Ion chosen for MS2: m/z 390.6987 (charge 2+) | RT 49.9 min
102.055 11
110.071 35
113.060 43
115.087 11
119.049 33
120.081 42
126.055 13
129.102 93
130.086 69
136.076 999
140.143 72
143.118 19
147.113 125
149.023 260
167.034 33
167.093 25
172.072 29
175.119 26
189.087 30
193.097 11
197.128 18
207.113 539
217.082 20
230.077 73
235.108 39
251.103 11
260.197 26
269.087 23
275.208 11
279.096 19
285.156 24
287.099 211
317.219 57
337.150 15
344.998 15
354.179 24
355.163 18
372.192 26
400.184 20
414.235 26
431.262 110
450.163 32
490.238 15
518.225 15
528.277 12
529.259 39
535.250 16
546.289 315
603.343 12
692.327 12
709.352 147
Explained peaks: 136.076 Y immonium, 207.113 a2, 546.289 y5, 287.099 DNG internal, 709.352 y6, 147.113 y1, 431.262 y4, 129.102 y1-H2O, 230.077 DN internal, 130.086 y1-NH3, 317.219 y3, 529.259 y5-NH3, 235.108 b2, 450.163 YDNG internal, 172.072 NG internal, 260.197 y2, 414.235 y4-NH3, 285.156 NGI internal, 400.184 DNGI internal, 279.096 YD internal, 692.327 y6-NH3, 528.277 y5-H2O, 251.103 YD-CO internal
Top hit: AYDNGIK
Reliability: 0.99
Competing matches: none close
Elemental formula: C34H53N9O12
Calculated mass: 779.3814 Da
Share of listed intensity explained: 77%
Backbone bonds with an ion: 6 of 6
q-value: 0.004
Protein's organism: Homo sapiens
Observed mass: 779.383 Da
Termini: one end was not made by the enzyme
Order not fixed by the main ion series: none

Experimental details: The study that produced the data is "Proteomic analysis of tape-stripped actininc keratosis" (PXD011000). The sample was prepared from Homo sapiens. The sample: material: skin stratum corneum (tape strip); clinical group: normal skin. Enzymatic digestion was performed using trypsin. Acquisition details: instrument Q Exactive, fragmentation HCD.